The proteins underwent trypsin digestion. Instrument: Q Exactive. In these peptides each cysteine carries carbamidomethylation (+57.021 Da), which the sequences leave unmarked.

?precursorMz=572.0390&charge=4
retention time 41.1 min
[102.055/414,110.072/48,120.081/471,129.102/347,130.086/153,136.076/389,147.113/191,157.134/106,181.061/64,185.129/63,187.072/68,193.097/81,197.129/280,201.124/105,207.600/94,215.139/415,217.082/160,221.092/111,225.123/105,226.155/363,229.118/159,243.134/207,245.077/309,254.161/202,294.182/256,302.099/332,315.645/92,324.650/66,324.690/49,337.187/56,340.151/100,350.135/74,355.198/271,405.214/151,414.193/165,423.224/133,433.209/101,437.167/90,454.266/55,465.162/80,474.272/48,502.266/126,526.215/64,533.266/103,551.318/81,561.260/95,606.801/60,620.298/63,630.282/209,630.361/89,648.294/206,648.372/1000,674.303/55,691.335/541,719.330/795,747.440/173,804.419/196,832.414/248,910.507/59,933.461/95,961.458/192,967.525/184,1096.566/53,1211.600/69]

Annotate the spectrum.
102.06,immonium E
120.08,immonium F
129.10,y1-H2O
130.09,y1-NH3
136.08,immonium Y
147.11,y1
157.13,internal AL-CO
185.13,internal AL
187.07,internal EG
193.10,internal GY-CO
197.13,internal VP
201.12,internal LD-CO
207.60,b3(2+)
215.14,internal LE-CO
217.08,internal DE-CO
221.09,internal GY
225.12,internal LE-H2O
226.16,internal PK
229.12,internal LD
243.13,internal LE
245.08,internal DE
254.16,b2
294.18,y2
302.10,internal DEG
315.65,b5-H2O(2+)
324.65,b5(2+)
324.69,y5(2+)
337.19,internal PKE-H2O
350.14,internal EGY
355.20,internal PKE
405.21,y3-H2O
414.19,b3
423.22,y3
454.27,internal VPKE
465.16,internal DEGY
502.27,internal PKEF
533.27,a4
551.32,y4
561.26,b4
620.30,a5
630.28,b5-H2O
630.36,y5-H2O
648.29,b5
648.37,y5
691.34,a6
719.33,b6
747.44,y6
804.42,a7
832.41,b7
910.51,y7
933.46,a8
961.46,b8
967.53,y8
1096.57,y9
1211.60,y10

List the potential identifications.
RPCFSALELDEGYVPKEFK (prob. 99%)

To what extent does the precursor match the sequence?
Against the calculated m/z of 572.0372, the error is +3.1 ppm.

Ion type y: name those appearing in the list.
y1, y2, y3, y4, y5, y6, y7, y8, y9 and y10.

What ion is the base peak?
At m/z 648.372: y5, corresponding to the last 5 residues (PKEFK), charge 1+.